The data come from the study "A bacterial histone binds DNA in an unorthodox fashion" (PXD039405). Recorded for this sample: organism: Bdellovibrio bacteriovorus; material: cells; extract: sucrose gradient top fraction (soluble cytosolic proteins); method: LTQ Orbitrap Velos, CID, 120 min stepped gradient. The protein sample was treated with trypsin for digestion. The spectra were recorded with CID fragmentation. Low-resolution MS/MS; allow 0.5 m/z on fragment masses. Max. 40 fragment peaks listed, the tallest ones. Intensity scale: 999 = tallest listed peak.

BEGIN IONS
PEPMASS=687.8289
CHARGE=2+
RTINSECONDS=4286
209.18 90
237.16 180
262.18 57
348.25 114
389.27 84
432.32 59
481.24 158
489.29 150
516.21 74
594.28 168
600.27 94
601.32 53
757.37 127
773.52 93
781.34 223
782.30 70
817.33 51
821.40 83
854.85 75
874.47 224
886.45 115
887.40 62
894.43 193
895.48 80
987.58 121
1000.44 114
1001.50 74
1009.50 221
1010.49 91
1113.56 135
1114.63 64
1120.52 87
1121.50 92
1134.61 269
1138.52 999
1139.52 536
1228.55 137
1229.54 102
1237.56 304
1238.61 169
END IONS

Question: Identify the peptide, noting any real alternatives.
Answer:
1. HVEDIYENIDK: high

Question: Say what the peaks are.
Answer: 262.18: y2, 489.29: y4, 781.34: y6, 894.43: y7, 1009.50: y8, 1138.52: y9, 1237.56: y10, 237.16: b2, 481.24: b4, 594.28: b5, 757.37: b6, 886.45: b7, 1000.44: b8, 1113.56: b9, 1228.55: b10, 600.27: y5-H2O, 1120.52: y9-H2O, 1121.50: y9-NH3, 348.25: b3-H2O, 209.18: a2, 782.30: y6 isotope, 887.40: b7 isotope, 895.48: y7 isotope, 1001.50: b8 isotope, 1010.49: y8 isotope, 1114.63: b9 isotope, 1139.52: y9 isotope, 1229.54: b10 isotope, 1238.61: y10 isotope

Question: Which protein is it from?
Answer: DNA polymerase I (polA, A0A1Z3NB32, Bdellovibrio bacteriovorus), residues 205 to 215.

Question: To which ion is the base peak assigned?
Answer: m/z 1138.52 is y9: the last 9 residues (EDIYENIDK), charge 1+.